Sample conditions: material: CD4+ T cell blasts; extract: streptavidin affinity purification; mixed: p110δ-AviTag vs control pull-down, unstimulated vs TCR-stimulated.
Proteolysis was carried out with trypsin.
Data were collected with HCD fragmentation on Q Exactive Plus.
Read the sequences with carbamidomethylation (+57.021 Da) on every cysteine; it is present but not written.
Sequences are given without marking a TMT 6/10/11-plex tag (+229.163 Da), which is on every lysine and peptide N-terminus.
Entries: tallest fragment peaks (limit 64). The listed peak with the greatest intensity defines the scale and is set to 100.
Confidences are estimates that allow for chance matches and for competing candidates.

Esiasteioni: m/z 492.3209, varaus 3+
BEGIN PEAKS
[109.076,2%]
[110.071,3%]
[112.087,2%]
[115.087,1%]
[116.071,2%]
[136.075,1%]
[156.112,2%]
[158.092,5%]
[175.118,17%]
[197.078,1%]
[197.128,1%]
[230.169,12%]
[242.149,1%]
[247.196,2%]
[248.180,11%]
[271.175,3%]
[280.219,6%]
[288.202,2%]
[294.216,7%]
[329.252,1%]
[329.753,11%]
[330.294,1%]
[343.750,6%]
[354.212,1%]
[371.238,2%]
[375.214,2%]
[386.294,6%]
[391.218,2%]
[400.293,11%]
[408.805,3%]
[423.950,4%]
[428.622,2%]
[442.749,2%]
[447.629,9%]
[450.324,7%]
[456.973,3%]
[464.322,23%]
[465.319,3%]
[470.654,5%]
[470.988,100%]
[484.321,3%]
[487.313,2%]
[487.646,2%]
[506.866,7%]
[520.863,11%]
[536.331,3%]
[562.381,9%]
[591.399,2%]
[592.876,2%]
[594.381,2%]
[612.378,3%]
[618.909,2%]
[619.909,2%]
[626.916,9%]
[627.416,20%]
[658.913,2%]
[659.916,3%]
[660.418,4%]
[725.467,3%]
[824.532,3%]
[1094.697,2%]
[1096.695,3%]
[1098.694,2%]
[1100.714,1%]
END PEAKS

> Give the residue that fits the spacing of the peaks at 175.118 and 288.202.
The gap comes to 113.084. The residue that fits is leucine or isoleucine (L/I), residue mass 113.084.

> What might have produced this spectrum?
1. KVLQLM(ox)LR 99%

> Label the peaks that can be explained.
112.087 (imm(R-NH3)); 158.092 (y1-NH3); 175.118 (y1); 230.169 (tag ion); 271.175 (y2-NH3); 288.202 (y2); 294.216 (b1(2+)); 343.750 (b2(2+)); 371.238 (y3-CH4SO); 400.293 (b3(2+)); 464.322 (b4(2+)); 470.988 (prec-CH4SO(3+)); 484.321 (y4-CH4SO); 520.863 (b5(2+)); 594.381 (b6(2+)); 612.378 (y5-CH4SO); 725.467 (y6-CH4SO); 824.532 (y7-CH4SO)

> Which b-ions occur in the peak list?
b1, b2, b3, b4, b5 and b6.